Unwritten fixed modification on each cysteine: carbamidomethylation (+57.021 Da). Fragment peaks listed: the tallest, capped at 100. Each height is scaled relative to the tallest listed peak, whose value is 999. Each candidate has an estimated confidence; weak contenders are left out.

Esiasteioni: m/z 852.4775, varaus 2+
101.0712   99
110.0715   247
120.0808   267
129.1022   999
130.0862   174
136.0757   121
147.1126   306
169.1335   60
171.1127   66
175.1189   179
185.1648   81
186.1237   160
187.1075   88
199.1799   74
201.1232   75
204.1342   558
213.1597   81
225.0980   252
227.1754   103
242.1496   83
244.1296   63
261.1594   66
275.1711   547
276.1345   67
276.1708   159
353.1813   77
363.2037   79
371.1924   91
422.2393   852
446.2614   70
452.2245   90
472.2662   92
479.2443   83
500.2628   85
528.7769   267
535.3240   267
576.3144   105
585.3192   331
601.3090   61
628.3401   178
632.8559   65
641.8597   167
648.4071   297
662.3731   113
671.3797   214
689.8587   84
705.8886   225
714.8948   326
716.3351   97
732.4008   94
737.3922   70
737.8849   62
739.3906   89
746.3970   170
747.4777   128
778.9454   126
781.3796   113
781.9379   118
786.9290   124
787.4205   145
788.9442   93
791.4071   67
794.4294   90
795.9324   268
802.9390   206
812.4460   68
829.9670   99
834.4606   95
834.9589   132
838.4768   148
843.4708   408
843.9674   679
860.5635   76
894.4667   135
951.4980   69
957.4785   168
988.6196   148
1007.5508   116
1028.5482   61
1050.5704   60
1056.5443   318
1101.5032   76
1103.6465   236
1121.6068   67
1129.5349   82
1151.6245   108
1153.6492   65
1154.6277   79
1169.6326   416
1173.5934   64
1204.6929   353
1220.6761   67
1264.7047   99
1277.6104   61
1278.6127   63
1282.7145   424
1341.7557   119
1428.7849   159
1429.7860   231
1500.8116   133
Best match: FKSHTDQLVLIFAGK
Estimated probability: 99%
Backbone bonds with an ion: 14 of 14
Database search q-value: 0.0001
Protein: Ubiquilin-1 (UBQLN1, Q9UMX0)
Species: Homo sapiens
Interpreted peaks:
101.0712: Imm-Q
110.0715: Imm-H
120.0808: Imm-F
129.1022: y1-H2O
130.0862: y1-NH3
147.1126: y1
185.1648: int. LV-CO
186.1237: y2-H2O
187.1075: y2-NH3
199.1799: int. LI-CO
204.1342: y2
213.1597: int. LV
225.0980: int. SH
227.1754: int. LI
242.1496: int. QL
261.1594: int. IF
275.1711: y3
276.1345: int. FAG
276.1708: b2
363.2037: b3
422.2393: y4
472.2662: a4
479.2443: b8(2+)
500.2628: b4
528.7769: b9(2+)
535.3240: y5
576.3144: b10-H2O(2+)
585.3192: b10(2+)
601.3090: b5
632.8559: b11-H2O(2+)
641.8597: b11(2+)
648.4071: y6
662.3731: y12-H2O(2+)
671.3797: y12(2+)
705.8886: y13-H2O(2+)
714.8948: y13(2+)
716.3351: b6
747.4777: y7
778.9454: y14(2+)
843.4708: prec-H2O(2+)
843.9674: prec-NH3(2+)
860.5635: y8
957.4785: b8
988.6196: y9
1028.5482: a9
1056.5443: b9
1103.6465: y10
1151.6245: b10-H2O
1169.6326: b10
1204.6929: y11
1264.7047: b11-H2O
1282.7145: b11
1341.7557: y12
1428.7849: y13
1429.7860: b12
1500.8116: b13

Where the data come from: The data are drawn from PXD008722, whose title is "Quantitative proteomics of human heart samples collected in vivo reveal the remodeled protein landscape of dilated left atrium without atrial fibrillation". Source organism: Homo sapiens. Sample details: material: right atrium biopsy; clinical group: mitral valve regurgitation; fraction: 6. Proteins were cut into peptides with trypsin. MS instrument: Q Exactive | fragmentation: HCD.